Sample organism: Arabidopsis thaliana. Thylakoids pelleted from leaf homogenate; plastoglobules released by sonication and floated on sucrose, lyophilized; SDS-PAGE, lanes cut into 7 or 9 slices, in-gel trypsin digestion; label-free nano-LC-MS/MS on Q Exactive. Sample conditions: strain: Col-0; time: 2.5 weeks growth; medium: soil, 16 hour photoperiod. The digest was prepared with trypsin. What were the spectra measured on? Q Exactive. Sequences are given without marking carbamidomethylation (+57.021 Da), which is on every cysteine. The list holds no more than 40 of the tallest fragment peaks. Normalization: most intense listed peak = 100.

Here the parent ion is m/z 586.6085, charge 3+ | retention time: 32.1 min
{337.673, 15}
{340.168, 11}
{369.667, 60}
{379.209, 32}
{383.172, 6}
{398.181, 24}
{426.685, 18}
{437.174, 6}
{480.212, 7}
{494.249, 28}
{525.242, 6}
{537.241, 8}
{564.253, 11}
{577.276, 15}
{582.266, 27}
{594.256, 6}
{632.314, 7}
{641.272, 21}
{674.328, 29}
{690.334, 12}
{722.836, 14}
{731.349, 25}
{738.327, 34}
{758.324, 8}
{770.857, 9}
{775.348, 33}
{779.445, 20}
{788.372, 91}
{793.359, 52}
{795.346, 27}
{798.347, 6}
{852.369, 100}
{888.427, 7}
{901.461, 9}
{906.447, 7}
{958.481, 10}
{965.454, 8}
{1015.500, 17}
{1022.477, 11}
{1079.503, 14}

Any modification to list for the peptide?
Modified: yes (oxidation on M16).

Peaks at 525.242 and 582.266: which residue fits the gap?
Delta = 57.024; match: glycine (G) (residue mass 57.021).

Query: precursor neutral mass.
1756.804 Da = 3 × (m/z − 1.00728).

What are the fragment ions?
{"379.209": "y3", "641.272": "y5", "738.327": "y6", "369.667": "y6²⁺", "795.346": "y7", "398.181": "y7²⁺", "852.369": "y8", "426.685": "y8²⁺", "965.454": "y9", "1022.477": "y10", "1079.503": "y11", "722.836": "y16²⁺", "525.242": "b7", "582.266": "b8", "793.359": "b11", "906.447": "b12", "577.276": "y5-CH4SO", "674.328": "y6-CH4SO", "731.349": "y7-CH4SO", "788.372": "y8-CH4SO", "901.461": "y9-CH4SO", "958.481": "y10-CH4SO", "1015.500": "y11-CH4SO", "770.857": "y18-H2O²⁺", "564.253": "b8-H2O", "775.348": "b11-H2O", "888.427": "b12-H2O"}

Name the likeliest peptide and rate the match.
1. AQGGPGGGPGGLGGPM[Oxidation]DFGR - 0.99

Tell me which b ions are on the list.
b7, b8, b11 and b12.

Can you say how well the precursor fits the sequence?
The m/z should be 586.6056 in theory, so the error is +4.9 ppm.